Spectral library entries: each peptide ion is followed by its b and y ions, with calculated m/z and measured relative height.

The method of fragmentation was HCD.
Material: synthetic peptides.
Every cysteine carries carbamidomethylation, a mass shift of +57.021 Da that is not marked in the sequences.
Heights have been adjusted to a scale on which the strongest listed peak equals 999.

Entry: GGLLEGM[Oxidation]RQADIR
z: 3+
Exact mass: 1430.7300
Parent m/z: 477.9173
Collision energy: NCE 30
#Ion m/z	Relative	label
659.351	60	y11^2+
602.809	644	y10^2+
602.326	143	y5
546.267	613	y9^2+
515.261	10	b10^2+
481.745	283	y8^2+
474.267	11	y4
403.230	10	y3
379.717	8	y6^2+
341.218	23	b4
288.203	999	y2
228.134	266	b3
175.119	65	y1
115.050	22	b2

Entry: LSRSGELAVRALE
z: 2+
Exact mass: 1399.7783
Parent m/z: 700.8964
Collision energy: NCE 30
#Ion m/z	Relative	label
1044.568	413	y10
957.536	152	y9
913.510	180	b9
814.442	159	b8
771.472	382	y7
658.388	244	y6
630.321	413	b6
627.370	999	b12^2+
570.828	251	b11^2+
535.309	559	b10^2+
488.283	107	y4
357.224	335	b3
201.123	146	b2
148.060	661	y1

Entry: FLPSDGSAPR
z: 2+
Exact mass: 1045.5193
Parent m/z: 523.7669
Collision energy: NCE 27
#Ion m/z	Relative	label
899.458	3	y9
872.415	1	b9
786.374	342	y8
689.321	56	y7
602.289	42	y6
487.262	29	y5
450.233	18	y9^2+
430.241	6	y4
393.691	999	y8^2+
358.213	1	b3
345.164	1	y7^2+
343.209	5	y3
272.172	4	y2
261.160	77	b2
244.135	1	y5^2+
175.119	6	y1

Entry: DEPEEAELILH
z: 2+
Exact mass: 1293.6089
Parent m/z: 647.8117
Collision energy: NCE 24
#Ion m/z	Relative	label
1050.547	85	y9
1026.463	1	b9
953.494	22	y8
913.379	3	b8
824.451	41	y7
800.294	3	b7
695.409	34	y6
671.252	5	b6
624.372	19	y5
600.215	6	b5
590.298	2	y10^2+
525.777	999	y9^2+
495.329	13	y4
471.172	5	b4
382.245	15	y3
342.130	4	b3
269.161	19	y2
245.077	62	b2
156.077	33	y1

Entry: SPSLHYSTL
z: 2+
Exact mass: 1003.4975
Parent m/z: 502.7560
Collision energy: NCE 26
#Ion m/z	Relative	label
917.473	101	y8
873.410	458	b8
820.420	702	y7
772.362	417	b7
733.388	79	y6
685.330	285	b6
620.304	158	y5
522.267	207	b5
483.245	65	y4
459.240	999	y8^2+
437.209	187	b8^2+
386.685	145	b7^2+
367.198	20	y6^2+
343.169	107	b6^2+
320.182	69	y3
272.124	43	b3
261.637	12	b5^2+
233.150	537	y2
185.092	344	b2
132.102	535	y1